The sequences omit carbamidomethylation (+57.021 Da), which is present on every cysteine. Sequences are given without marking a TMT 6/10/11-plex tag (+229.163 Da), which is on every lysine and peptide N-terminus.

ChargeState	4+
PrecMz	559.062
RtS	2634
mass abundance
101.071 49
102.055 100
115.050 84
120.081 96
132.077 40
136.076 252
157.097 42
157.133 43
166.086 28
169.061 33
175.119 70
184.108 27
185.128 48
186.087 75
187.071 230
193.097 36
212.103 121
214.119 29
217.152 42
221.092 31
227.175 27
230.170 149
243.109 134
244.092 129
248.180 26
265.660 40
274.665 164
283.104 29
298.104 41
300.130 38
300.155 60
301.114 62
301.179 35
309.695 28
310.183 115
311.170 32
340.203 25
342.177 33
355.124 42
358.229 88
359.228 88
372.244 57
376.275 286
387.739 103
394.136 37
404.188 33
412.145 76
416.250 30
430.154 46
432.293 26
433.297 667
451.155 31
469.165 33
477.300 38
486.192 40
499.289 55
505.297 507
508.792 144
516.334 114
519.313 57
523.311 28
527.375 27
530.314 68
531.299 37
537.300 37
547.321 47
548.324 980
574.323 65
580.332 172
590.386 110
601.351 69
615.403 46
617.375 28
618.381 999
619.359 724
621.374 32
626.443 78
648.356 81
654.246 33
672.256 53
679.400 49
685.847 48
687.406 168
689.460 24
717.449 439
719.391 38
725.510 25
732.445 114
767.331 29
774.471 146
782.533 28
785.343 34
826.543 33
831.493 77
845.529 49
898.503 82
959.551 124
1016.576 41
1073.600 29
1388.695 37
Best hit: GAFIVGGQGGEGELLAN[+0.9840]GK
Chance of being right: 99%
Mods: deamidation on N17; Formula: C93[13C]8H163N23[15N]2O31; Theoretical neutral mass: 2232.2156 Da; Share of listed intensity explained: 70%; Backbone bonds with an ion: 15 of 18; Neutral mass: 2232.219 Da; Stretches of unproven order: G1-A2, E11-E13
Labelled peaks: 101.071 is imm(Q) | 102.055 is imm(E) | 115.050 is int(GG) | 120.081 is imm(F) | 157.097 is int(VG) | 157.133 is int(LA-CO) | 169.061 is int(GE-H2O) | 185.128 is int(LA) | 186.087 is int(GQ) | 187.071 is int(GE) | 214.119 is int(VGG) | 217.152 is y_2++ | 227.175 is int(LL) | 230.170 is tag ion | 243.109 is int(GGQ) | 244.092 is int(GGE) | 274.665 is y_3++ | 300.130 is int(GGQG) | 300.155 is int(GEL) | 301.114 is int(GGEG) | 310.183 is y_4++ | 342.177 is int(VGGQ) | 358.229 is b_2 | 376.275 is y_1 | 433.297 is y_2 | 477.300 is a_3 | 505.297 is b_3 | 530.314 is y_3-H2O | 531.299 is y_3-NH3 | 548.324 is y_3 | 590.386 is a_4 | 601.351 is y_4-H2O | 618.381 is b_4 | 619.359 is y_4 | 717.449 is b_5 | 732.445 is y_5 | 774.471 is b_6 | 831.493 is b_7 | 845.529 is y_6 | 959.551 is b_8 | 1016.576 is b_9 | 1073.600 is b_10 | 1388.695 is b_13

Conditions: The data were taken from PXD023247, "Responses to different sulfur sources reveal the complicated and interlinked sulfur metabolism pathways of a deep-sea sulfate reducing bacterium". The analysed material came from Oceanidesulfovibrio marinus. The sample: run type: fraction series; strain: CS1; material: cells. Peptides were generated by digestion with trypsin. Which instrument and fragmentation? Q Exactive Plus and HCD.